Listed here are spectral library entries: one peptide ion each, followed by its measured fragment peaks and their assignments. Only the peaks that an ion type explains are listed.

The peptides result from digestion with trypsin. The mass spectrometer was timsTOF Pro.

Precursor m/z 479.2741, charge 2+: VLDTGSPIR
mz:745.39, i:100, ann:y7
mz:630.36, i:43, ann:y6
mz:858.47, i:25, ann:y8
mz:529.31, i:18, ann:y5
mz:727.37, i:13, ann:y7-H2O
mz:368.23, i:11, ann:y3-NH3
mz:385.26, i:5, ann:y3
mz:840.46, i:4, ann:y8-H2O
mz:472.29, i:4, ann:y4
mz:612.35, i:3, ann:y6-H2O
mz:328.19, i:2, ann:b3
mz:271.18, i:1, ann:y2-NH3
mz:511.30, i:1, ann:y5-H2O
Match confidence: very strong, 99%

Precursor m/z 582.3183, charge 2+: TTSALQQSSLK
mz:961.53, i:100, ann:y9
mz:690.38, i:74, ann:y6
mz:803.47, i:62, ann:y7
mz:562.32, i:40, ann:y5
mz:874.50, i:36, ann:y8
mz:434.26, i:34, ann:y4
mz:343.17, i:15, ann:b4-H2O
mz:944.52, i:11, ann:y9-NH3
mz:545.29, i:10, ann:y5-NH3
mz:785.45, i:10, ann:y7-H2O
mz:347.23, i:9, ann:y3
mz:242.15, i:8, ann:int(LQ)
mz:272.13, i:7, ann:b3-H2O
mz:856.49, i:6, ann:y8-H2O
mz:370.21, i:6, ann:int(LQQ)
mz:400.22, i:5, ann:int(SALQ)
mz:1062.59, i:4, ann:y10
mz:456.25, i:4, ann:b5-H2O
mz:416.22, i:3, ann:int(QSSL)
mz:544.31, i:3, ann:y5-H2O
mz:303.13, i:3, ann:int(QSS)
mz:285.12, i:3, ann:int(QSS-H2O)
Match confidence: very strong, 99%

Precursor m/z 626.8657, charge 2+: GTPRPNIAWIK
mz:1252.72, i:100, ann:p
mz:807.45, i:44, ann:b8
mz:993.53, i:34, ann:b9
mz:965.53, i:17, ann:a9
mz:736.41, i:14, ann:b7
mz:623.33, i:8, ann:b6
mz:1106.62, i:8, ann:b10
mz:708.42, i:7, ann:a7
mz:779.46, i:5, ann:a8
mz:789.44, i:4, ann:b8-H2O
mz:1078.63, i:4, ann:y9-NH3 iso1
mz:446.28, i:4, ann:y3
mz:260.20, i:4, ann:y2
mz:841.50, i:4, ann:y7
mz:1077.62, i:4, ann:y9-NH3
mz:1094.65, i:3, ann:y9
mz:517.31, i:3, ann:y4
mz:578.34, i:3, ann:int(PRPNI)
mz:975.53, i:3, ann:b9-H2O
mz:649.38, i:3, ann:int(PRPNIA)
mz:404.23, i:2, ann:b8++
mz:465.26, i:2, ann:int(PRPN)
mz:412.23, i:2, ann:b4
mz:790.42, i:1, ann:b8-NH3
Match confidence: very strong, 99%

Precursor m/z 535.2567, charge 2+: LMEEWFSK
mz:825.38, i:100, ann:y6
mz:956.42, i:54, ann:y7
mz:567.29, i:40, ann:y4
mz:696.34, i:40, ann:y5
mz:381.21, i:26, ann:y3
mz:807.37, i:18, ann:y6-H2O
mz:445.17, i:11, ann:int(EEW)
mz:938.42, i:8, ann:y7-H2O
mz:503.21, i:6, ann:b4
mz:463.19, i:5, ann:int(EWF)
Match confidence: very strong, 99%

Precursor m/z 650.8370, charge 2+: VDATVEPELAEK
mz:686.37, i:100, ann:y6
mz:815.42, i:59, ann:y7
mz:914.48, i:44, ann:y8
mz:1086.57, i:20, ann:y10
mz:1015.54, i:20, ann:y9
mz:369.18, i:19, ann:b4-H2O
mz:797.41, i:15, ann:y7-H2O
mz:540.27, i:12, ann:int(PELAE)
mz:387.19, i:11, ann:b4
mz:1201.60, i:8, ann:y11
mz:460.28, i:8, ann:y4
mz:468.24, i:8, ann:b5-H2O
mz:286.14, i:7, ann:b3
mz:347.20, i:7, ann:y3
mz:486.26, i:6, ann:b5
mz:592.30, i:5, ann:y11-H2O++
mz:668.36, i:5, ann:y6-H2O
mz:411.22, i:4, ann:int(PELA)
mz:615.30, i:4, ann:b6
mz:1183.58, i:3, ann:y11-H2O
mz:534.78, i:3, ann:y10-H2O++
mz:340.19, i:3, ann:int(PEL)
mz:997.52, i:3, ann:y9-H2O
mz:589.32, i:3, ann:y5
mz:1025.51, i:2, ann:b10
mz:258.15, i:2, ann:a3
mz:841.39, i:2, ann:b8
mz:455.21, i:2, ann:int(VEPE)
mz:543.79, i:2, ann:y10++
mz:508.27, i:2, ann:y9++
mz:597.29, i:2, ann:b6-H2O
Match confidence: very strong, 99%